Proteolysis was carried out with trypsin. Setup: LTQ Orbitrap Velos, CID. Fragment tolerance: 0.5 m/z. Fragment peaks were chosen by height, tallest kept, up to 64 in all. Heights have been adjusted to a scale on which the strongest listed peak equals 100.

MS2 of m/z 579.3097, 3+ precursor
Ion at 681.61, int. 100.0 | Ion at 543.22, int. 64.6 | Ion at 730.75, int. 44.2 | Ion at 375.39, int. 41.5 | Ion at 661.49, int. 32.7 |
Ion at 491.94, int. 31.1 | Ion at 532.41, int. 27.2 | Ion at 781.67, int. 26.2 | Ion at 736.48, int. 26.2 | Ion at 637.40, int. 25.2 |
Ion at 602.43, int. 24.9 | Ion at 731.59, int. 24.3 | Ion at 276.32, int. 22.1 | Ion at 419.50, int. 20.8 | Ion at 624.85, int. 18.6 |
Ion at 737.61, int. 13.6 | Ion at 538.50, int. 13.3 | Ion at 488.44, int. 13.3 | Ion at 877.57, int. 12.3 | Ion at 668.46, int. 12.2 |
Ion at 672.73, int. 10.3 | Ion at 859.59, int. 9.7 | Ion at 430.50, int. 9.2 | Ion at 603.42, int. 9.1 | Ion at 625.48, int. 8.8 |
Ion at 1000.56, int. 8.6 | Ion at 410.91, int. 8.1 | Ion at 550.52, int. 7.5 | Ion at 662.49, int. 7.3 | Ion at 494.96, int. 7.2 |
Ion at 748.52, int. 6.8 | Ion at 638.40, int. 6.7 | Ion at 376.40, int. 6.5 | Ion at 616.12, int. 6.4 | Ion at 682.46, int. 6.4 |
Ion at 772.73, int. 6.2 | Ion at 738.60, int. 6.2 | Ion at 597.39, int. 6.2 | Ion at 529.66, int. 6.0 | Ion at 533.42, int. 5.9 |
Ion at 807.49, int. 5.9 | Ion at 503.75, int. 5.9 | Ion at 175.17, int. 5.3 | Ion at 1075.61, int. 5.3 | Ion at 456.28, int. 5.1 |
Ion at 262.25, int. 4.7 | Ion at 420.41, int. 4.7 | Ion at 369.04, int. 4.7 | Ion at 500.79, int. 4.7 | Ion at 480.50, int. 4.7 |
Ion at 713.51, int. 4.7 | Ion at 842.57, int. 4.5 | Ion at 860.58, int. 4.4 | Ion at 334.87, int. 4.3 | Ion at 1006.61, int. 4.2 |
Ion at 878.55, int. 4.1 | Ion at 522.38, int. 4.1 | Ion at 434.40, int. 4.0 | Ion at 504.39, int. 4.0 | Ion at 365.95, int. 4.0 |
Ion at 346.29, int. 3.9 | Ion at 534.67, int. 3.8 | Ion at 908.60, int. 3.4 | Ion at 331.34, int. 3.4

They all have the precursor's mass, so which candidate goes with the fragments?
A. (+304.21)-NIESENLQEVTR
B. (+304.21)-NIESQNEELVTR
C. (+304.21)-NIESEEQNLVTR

C

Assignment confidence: 99%
Peak annotations: 175.17: y1, 276.32: y2, 365.95: y6^2, 375.39: y3, 376.40: y3 isotope, 419.50: b1, 420.41: b1 isotope, 430.50: y7^2, 488.44: y4, 532.41: b2, 533.42: b2 isotope, 538.50: y9^2, 602.43: y5, 603.42: y5 isotope, 624.85: b8^2, 661.49: b3, 662.49: b3 isotope, 672.73: b9-18^2, 681.61: b9^2, 713.51: y6-17, 730.75: b10^2, 748.52: b4, 781.67: b11^2, 842.57: y7-17, 859.59: y7, 877.57: b5, 878.55: b5 isotope, 1006.61: b6, 1075.61: y9